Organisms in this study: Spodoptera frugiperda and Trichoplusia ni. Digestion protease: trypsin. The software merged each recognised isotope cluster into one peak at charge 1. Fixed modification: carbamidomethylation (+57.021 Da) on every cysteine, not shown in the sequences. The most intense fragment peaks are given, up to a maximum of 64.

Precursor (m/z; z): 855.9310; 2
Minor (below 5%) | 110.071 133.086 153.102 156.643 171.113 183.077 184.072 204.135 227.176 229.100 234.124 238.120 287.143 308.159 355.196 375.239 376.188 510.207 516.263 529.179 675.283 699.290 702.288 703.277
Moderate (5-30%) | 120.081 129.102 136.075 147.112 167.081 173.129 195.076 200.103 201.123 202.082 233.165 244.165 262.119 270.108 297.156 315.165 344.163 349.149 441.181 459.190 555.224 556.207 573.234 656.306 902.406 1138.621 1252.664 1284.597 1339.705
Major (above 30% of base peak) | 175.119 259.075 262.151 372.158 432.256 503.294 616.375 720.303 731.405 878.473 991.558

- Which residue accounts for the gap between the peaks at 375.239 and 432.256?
  Observed difference: 57.017. Matching residue: glycine (G). Residue mass: 57.021.

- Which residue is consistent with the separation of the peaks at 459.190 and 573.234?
  The spacing comes out at 114.044. That corresponds to asparagine (N), residue mass 114.043.

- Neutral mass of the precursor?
  The m/z less the proton mass (1.00728), all multiplied by 2, is 1709.847 Da.

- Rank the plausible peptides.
  #1 (pyro)-QM(ox)LSNFLFDIAGLSR - 99%

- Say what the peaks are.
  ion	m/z
Imm-F	120.08
int. GL	171.11
int. LS-CO	173.13
y1	175.12
int. SN-H2O	184.07
b2-CH4SO	195.08
int. LS	201.12
int. SN	202.08
int. NF-CO	234.12
b2	259.08
int. NF	262.12
y2	262.15
int. LSN-H2O	297.16
b3-CH4SO	308.16
int. LSN	315.17
a3	344.16
int. SNF	349.15
b3	372.16
y3	375.24
int. LFD	376.19
y4	432.26
b4-H2O	441.18
b4	459.19
y5	503.29
b5-H2O	555.22
b5-NH3	556.21
b5	573.23
y6	616.38
b6-CH4SO	656.31
b6-H2O	702.29
b6-NH3	703.28
b6	720.30
y7	731.41
y8	878.47
y9	991.56
y10	1138.62
y11	1252.66
y12	1339.71

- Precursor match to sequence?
  Calc. m/z 855.9296, error +1.6 ppm.